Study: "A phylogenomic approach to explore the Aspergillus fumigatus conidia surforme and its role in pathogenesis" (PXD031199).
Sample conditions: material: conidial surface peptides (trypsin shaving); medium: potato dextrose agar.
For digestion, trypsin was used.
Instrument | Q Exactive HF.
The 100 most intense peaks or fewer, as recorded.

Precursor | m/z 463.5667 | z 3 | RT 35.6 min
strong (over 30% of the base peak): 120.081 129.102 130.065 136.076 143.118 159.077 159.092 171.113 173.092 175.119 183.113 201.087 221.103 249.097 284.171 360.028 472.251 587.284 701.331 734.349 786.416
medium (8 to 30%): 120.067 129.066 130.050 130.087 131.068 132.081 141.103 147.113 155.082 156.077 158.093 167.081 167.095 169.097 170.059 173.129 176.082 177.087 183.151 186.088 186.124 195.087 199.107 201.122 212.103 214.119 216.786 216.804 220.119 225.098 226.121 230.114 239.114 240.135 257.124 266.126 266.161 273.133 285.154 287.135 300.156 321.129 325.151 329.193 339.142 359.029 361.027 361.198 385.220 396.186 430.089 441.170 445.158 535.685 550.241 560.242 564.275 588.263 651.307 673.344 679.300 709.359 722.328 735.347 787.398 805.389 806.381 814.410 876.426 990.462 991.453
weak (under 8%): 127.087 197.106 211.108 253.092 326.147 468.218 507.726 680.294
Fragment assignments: 129.102 [y1-H2O], 120.081 [immonium F], 734.349 [y6], 143.118 [a2], 171.113 [b2], 587.284 [y5], 472.251 [y4], 284.171 [y2], 805.389 [y7], 266.161 [y2-H2O], 300.156 [b3], 876.426 [y8], 147.113 [y1], 257.124 [NAA internal], 990.462 [y9], 130.087 [y1-NH3], 735.347 [y6 13C], 285.154 [VNA internal], 385.220 [y3], 326.147 [STH internal]
Shortlist:
1. VAEVNAAFDSTHK, 99%
Molecular formula: C60H93N17O21
Share of listed intensity explained: 29%
Bond coverage: 11 of 12
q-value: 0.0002
Order taken from the database: V1-A2